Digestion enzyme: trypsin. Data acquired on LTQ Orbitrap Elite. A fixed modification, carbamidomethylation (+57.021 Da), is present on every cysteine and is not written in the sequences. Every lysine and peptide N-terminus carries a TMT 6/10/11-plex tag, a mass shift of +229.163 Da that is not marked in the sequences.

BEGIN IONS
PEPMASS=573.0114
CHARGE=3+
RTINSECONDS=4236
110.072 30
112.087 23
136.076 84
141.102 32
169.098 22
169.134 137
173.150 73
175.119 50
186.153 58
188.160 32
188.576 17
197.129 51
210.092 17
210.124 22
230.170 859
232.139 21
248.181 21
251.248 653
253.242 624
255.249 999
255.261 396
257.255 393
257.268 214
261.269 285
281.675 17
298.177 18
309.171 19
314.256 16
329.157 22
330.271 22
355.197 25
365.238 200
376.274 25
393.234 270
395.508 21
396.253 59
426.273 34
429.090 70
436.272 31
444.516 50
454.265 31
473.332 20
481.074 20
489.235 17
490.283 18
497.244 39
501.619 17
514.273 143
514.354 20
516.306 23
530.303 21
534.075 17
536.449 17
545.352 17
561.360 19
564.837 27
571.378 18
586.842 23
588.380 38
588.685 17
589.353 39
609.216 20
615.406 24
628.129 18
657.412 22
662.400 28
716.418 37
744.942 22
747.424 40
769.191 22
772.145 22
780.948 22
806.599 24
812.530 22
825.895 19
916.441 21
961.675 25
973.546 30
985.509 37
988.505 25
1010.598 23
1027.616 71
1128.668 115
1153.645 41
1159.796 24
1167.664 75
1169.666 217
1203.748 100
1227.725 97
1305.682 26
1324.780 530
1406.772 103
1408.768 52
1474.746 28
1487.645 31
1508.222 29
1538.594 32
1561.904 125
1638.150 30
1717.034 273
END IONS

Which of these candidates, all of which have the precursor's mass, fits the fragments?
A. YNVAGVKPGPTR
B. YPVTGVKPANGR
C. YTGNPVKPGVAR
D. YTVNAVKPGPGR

YPVTGVKPANGR, option B. The b and y ion matches total 3 for A, 14 for B, 3 for C and 4 for D.

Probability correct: 0.99
Fragment matches: 230.170 -> whole tag; 1324.780 -> y11; 393.234 -> b1; 365.238 -> a1; 514.273 -> y5; 1128.668 -> y9; 1203.748 -> b7; 1227.725 -> y10; 136.076 -> imm. Y; 1027.616 -> y8; 175.119 -> y1; 747.424 -> b5; 497.244 -> y5-NH3; 589.353 -> b3; 436.272 -> y6++; 454.265 -> internal-PVTGV; 564.837 -> y9++; 355.197 -> internal-PVTG; 615.406 -> internal-TGVK; 1010.598 -> y8-NH3; 112.087 -> imm. R-NH3; 329.157 -> y3-NH3; 232.139 -> y2; 514.354 -> internal-GVK; 561.360 -> a3; 490.283 -> b2; 298.177 -> internal-PVT